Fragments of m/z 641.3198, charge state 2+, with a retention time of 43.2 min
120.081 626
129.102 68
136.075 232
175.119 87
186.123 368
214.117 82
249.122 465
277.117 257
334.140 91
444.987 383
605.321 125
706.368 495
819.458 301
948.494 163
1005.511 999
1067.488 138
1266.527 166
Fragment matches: F immonium = 120.081; y1 = 175.119; a2 = 249.122; b2 = 277.117; b3 = 334.140; y5 = 605.321; y6 = 706.368; y7 = 819.458; y8 = 948.494; y9 = 1005.511
Leading candidate: FEGEITTESLR, 99%
Modified residues: none
Molecular formula: C55H88N14O21
Theoretical neutral mass: 1280.6248 Da
Precursor mass error: +0.2 ppm
Protein's organism: Paramecium tetraurelia
Measured neutral mass: 1280.625 Da
Order not shown by the fragments: F1-E2, T7-L10

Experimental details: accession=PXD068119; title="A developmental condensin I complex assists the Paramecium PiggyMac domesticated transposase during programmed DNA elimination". The sample was obtained from Paramecium tetraurelia. The study asks how the Paramecium PiggyMac (Pgm) domesticated transposase and its PgmL partners are targeted during programmed DNA elimination. Proximity labelling proteomes of Pgm and PgmL4a revealed condensin I subunits, and immunoprecipitations of a developmental condensin tested its physical links to the cleavage machinery. The protease here was trypsin. Mass spectrometer: timsTOF Pro 2.